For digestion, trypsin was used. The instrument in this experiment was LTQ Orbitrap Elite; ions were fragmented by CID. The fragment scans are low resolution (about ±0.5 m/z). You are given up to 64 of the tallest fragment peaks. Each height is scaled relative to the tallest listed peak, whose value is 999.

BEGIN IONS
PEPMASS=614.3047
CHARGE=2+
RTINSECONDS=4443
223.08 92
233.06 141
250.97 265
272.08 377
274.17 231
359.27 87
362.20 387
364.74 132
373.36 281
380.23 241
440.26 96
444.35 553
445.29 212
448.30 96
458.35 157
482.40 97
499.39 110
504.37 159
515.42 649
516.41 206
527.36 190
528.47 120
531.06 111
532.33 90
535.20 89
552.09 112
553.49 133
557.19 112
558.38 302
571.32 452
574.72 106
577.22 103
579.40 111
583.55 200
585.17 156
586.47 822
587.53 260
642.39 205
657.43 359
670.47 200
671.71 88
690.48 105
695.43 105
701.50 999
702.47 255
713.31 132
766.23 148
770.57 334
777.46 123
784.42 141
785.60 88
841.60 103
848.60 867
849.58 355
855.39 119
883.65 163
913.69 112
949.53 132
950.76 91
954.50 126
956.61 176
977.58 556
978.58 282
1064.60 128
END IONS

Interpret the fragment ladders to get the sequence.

Charge 2+ and m/z 614.3047 put the neutral mass of the precursor at 1226.595 Da.

y ladder as read from the C-terminus, with water plus a proton (19.018) as the base:
y2 274.17: +255.15 = a gap that could be R + V
y3 373.36: +99.19 = V
y4 444.35: +70.99 = A
y5 515.42: +71.07 = A
y6 586.47: +71.05 = A
y7 701.50: +115.03 = D
y8 848.60: +147.10 = F
y9 977.58: +128.98 = E
y10 1064.60: +87.02 = S
Step from the final y ion to the whole peptide (MH+): 163.00 = Y

Series: b; read from: N-terminus; start: a proton (1.007):
b(n) 380.23: +379.22 = an unassigned stretch
b(n) 527.36: +147.13 = F
b(n) 642.39: +115.03 = D
b(n) 713.31: +70.92 = A
b(n) 784.42: +71.11 = A
b(n) 855.39: +70.97 = A
b(n) 954.50: +99.11 = V
From the last b ion up to MH+ less water: 255.09 = a gap that could be R + V

These singly charged ions give only part of the sequence: YSEFDAAAV(255.15 Da).

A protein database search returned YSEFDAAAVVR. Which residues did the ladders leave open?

255.15: VR, 255.170 by calculation
The peptide's calculated mass is 1226.593 Da.

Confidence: 0.99
Interpreted peaks:
274.17  y2
362.20  b3-H2O
373.36  y3
380.23  b3
444.35  y4
445.29  y4 13C
499.39  a4
515.42  y5
516.41  y5 13C
527.36  b4
586.47  y6
587.53  y6 13C
642.39  b5
695.43  b6-H2O
701.50  y7
702.47  y7 13C
713.31  b6
784.42  b7
785.60  b7 13C
848.60  y8
849.58  y8 13C
855.39  b8
954.50  b9
977.58  y9
978.58  y9 13C
1064.60  y10